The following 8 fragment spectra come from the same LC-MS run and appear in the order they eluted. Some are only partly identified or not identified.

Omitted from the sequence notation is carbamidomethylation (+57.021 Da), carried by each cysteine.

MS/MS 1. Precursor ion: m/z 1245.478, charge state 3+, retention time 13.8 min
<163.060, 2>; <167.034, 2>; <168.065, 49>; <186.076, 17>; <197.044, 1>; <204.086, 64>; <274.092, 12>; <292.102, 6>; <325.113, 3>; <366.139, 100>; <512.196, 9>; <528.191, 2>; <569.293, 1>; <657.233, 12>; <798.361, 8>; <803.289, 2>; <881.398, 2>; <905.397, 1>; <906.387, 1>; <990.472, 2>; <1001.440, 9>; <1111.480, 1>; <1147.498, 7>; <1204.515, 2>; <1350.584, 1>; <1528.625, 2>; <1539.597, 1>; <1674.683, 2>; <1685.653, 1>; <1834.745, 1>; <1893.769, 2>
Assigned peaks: nothing assigned
First choice: unknown
Observed mass: 3733.412 Da

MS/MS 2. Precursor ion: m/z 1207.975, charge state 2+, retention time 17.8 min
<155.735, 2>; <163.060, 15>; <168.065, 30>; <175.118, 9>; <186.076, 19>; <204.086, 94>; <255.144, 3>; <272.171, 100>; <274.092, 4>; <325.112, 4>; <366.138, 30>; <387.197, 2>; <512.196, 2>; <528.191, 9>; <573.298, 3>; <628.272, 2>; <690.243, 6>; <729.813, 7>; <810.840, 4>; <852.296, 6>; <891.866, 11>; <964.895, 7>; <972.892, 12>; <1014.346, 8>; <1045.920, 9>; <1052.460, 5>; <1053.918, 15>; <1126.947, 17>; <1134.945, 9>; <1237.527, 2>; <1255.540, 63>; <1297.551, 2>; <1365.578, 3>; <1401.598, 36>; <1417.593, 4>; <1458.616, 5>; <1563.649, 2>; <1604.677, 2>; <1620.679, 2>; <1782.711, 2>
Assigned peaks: 168.07 (oxonium HexNAc-2H2O), 175.12 (y1), 186.08 (oxonium HexNAc-H2O), 204.09 (oxonium HexNAc), 255.14 (y2-NH3), 272.17 (y2), 366.14 (oxonium HexHexNAc), 387.20 (y3), 512.20 (oxonium HexHexNAcFuc), 528.19 (oxonium Hex2HexNAc), 573.30 (y5), 628.27 (Y1^2+), 729.81 (Y2^2+), 810.84 (Y3^2+), 891.87 (Y4^2+), 972.89 (Y5^2+), 1052.46 (Y0), 1255.54 (Y1), 1401.60 (Y1+Fuc), 1458.62 (Y2), 1604.68 (Y2+Fuc), 1620.68 (Y3), 1782.71 (Y4)
First choice: SYNDSVDPR, glycosylated (about 1362 Da of glycan, composition uncertain)
Estimated confidence: probable
Observed mass: 2413.935 Da

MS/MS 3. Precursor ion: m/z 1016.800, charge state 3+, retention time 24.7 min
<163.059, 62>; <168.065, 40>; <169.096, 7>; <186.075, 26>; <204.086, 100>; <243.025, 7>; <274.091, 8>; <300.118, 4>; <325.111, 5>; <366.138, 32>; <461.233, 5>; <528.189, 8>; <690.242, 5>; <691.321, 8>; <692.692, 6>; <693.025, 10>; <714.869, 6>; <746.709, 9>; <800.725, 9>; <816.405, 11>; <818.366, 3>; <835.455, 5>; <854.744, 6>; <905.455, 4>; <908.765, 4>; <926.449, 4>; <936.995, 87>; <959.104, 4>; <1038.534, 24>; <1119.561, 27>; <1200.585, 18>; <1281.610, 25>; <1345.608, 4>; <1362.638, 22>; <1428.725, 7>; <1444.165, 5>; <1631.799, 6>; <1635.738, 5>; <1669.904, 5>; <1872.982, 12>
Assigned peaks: 168.07 (oxonium HexNAc-2H2O), 169.10 (int. PA), 186.08 (oxonium HexNAc-H2O), 204.09 (oxonium HexNAc), 366.14 (oxonium HexHexNAc), 461.23 (y4), 528.19 (oxonium Hex2HexNAc), 691.32 (y6), 692.69 (Y2^3+), 693.03 (Y2^3+ M+1), 714.87 (y13^2+), 746.71 (Y3^3+), 800.73 (Y4^3+), 835.46 (Y0^2+), 854.74 (Y5^3+), 905.46 (y8), 937.00 (Y1^2+), 1038.53 (Y2^2+), 1119.56 (Y3^2+), 1200.59 (Y4^2+), 1281.61 (Y5^2+), 1428.73 (y13), 1669.90 (Y0), 1872.98 (Y1)
First choice: KIPAINQTITEANEK, glycosylated (about 1378 Da of glycan, composition uncertain)
Estimated confidence: probable
Observed mass: 3047.378 Da

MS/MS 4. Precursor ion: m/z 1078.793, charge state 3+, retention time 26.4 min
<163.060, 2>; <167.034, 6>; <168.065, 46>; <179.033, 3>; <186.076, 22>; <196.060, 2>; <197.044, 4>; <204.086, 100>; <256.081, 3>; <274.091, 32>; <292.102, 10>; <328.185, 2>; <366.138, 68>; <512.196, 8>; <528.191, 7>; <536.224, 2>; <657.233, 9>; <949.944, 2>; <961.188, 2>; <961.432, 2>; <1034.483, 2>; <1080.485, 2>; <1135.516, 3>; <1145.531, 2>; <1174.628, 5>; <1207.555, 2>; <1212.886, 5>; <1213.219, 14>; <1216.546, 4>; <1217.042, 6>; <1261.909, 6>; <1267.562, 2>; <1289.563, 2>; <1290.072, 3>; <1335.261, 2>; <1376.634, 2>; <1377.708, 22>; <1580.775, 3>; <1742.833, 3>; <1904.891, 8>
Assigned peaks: nothing assigned
First choice: not identified
Observed mass: 3233.357 Da

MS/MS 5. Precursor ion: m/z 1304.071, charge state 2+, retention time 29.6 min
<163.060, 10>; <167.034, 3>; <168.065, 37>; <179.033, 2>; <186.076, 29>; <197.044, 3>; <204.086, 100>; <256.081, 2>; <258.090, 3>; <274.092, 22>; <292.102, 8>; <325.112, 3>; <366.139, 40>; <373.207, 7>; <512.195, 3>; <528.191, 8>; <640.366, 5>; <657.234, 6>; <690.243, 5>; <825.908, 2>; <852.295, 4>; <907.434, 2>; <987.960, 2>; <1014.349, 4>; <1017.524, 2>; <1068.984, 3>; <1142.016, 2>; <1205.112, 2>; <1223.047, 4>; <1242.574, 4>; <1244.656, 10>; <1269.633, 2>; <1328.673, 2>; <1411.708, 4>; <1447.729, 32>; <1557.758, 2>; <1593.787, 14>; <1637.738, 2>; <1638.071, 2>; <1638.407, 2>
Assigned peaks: 168.07 (oxonium HexNAc-2H2O), 186.08 (oxonium HexNAc-H2O), 204.09 (oxonium HexNAc), 366.14 (oxonium HexHexNAc), 373.21 (y3), 512.20 (oxonium HexHexNAcFuc), 528.19 (oxonium Hex2HexNAc), 640.37 (y6), 825.91 (Y2^2+), 987.96 (Y4^2+), 1017.52 (y9), 1068.98 (Y5^2+), 1244.66 (Y0), 1447.73 (Y1), 1593.79 (Y1+Fuc)
First choice: NLTFEGPLPEK with an N-glycan of about 1362 Da, composition not settled
Estimated confidence: probable
Observed mass: 2606.127 Da

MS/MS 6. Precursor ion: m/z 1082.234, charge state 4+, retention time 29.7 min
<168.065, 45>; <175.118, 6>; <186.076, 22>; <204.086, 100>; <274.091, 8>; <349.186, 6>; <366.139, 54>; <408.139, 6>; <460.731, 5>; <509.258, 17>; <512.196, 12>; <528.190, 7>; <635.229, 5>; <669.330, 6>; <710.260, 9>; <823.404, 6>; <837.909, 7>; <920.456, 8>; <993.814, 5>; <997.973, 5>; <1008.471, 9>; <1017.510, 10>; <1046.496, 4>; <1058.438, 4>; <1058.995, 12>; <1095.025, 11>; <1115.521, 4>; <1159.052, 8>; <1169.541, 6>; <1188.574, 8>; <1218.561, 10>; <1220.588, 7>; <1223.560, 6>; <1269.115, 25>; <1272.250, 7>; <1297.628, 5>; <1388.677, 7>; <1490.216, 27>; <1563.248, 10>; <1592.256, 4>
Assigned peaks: 168.07 (oxonium HexNAc-2H2O), 175.12 (y1), 186.08 (oxonium HexNAc-H2O), 204.09 (oxonium HexNAc), 366.14 (oxonium HexHexNAc), 512.20 (oxonium HexHexNAcFuc), 528.19 (oxonium Hex2HexNAc), 837.91 (y14^2+), 993.81 (Y1^3+), 1008.47 (y17^2+), 1059.00 (y18^2+), 1115.52 (Y3^3+), 1159.05 (y20^2+), 1169.54 (Y4^3+), 1223.56 (Y5^3+), 1388.68 (Y0^2+), 1490.22 (Y1^2+), 1563.25 (Y1+Fuc^2+)
First choice: FVNVTVTPEDQCRPNNVCTGVLTR plus an N-glycan near 1550 Da; its composition is open
Estimated confidence: probable
Observed mass: 4324.907 Da

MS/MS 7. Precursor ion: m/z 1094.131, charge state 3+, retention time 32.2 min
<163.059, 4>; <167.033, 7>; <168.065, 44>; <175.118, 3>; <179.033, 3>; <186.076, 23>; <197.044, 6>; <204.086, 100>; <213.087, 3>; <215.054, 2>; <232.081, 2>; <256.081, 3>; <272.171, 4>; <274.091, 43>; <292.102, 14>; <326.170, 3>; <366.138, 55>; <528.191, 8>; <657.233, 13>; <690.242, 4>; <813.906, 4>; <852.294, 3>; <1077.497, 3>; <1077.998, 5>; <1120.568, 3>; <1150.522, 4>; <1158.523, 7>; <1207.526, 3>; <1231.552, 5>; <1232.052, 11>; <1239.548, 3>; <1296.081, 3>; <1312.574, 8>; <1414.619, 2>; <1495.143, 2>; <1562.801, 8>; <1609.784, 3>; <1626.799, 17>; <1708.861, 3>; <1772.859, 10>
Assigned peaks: nothing assigned
First choice: not identified
Observed mass: 3279.371 Da

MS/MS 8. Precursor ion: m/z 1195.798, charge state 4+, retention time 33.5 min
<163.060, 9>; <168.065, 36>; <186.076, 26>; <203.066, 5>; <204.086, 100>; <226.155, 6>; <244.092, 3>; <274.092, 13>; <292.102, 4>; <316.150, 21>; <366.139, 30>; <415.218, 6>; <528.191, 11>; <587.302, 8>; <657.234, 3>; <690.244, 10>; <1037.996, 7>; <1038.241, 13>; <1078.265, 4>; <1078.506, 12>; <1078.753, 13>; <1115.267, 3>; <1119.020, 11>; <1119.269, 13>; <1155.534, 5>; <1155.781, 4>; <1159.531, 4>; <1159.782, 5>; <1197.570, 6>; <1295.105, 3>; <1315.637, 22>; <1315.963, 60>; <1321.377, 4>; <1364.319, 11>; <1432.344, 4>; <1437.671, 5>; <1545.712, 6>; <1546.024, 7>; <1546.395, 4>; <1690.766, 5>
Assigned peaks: nothing assigned
First choice: unassigned
Observed mass: 4779.163 Da

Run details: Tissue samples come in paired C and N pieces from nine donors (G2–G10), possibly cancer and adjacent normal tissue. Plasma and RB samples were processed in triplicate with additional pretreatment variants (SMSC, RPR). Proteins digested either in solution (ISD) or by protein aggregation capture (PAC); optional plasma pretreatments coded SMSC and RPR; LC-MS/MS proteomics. Protease used: trypsin. Tandem mass spectra were obtained by HCD.